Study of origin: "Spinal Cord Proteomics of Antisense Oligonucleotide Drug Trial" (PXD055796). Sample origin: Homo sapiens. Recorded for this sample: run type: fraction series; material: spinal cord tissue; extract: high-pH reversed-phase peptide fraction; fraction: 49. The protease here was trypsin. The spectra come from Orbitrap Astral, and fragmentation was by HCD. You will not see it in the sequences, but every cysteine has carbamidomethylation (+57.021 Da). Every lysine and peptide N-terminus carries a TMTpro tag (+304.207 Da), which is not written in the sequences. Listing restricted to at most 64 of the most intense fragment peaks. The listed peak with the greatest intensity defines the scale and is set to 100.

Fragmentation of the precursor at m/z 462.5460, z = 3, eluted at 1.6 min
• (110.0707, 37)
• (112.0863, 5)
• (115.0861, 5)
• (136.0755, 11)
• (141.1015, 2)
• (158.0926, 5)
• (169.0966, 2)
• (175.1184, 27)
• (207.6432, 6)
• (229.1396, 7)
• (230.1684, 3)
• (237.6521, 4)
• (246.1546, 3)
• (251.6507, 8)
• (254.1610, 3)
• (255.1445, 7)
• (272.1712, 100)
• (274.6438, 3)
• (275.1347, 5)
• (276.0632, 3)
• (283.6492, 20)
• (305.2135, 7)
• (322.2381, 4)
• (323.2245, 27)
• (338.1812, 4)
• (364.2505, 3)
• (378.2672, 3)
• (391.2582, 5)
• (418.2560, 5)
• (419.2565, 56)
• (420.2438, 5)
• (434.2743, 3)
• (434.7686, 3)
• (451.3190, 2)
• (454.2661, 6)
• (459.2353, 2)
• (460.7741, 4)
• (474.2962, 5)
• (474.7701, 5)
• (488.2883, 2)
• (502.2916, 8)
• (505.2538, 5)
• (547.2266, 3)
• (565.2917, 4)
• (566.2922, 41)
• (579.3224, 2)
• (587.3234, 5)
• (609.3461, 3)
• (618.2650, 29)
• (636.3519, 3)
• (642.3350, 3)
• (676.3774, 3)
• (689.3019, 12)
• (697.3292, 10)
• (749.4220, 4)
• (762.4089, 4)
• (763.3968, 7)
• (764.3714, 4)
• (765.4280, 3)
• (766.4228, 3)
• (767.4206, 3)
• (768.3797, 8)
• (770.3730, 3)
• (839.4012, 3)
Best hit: NM[+15.9949]MAACDPR
Probability: 99%
Elemental formula: C48[13C]7H93N15[15N]2O18S3 | Cleavages seen: 7 of 8 | Neutral mass: 1384.616 Da | Residues the ladder does not order: C6-D7
Marked peaks: 175.1184 = y1, 272.1712 = y2, 547.2266 = y4, 618.2650 = y5, 689.3019 = y6, 419.2565 = b1, 566.2922 = b2, 697.3292 = b3, 839.4012 = b5, 158.0926 = y1-NH3, 254.1610 = y2-H2O, 255.1445 = y2-NH3, 502.2916 = b2-CH4SO, 391.2582 = a1, 276.0632 = internal CD, 112.0863 = R-NH3 immonium, 305.2135 = cleaved tag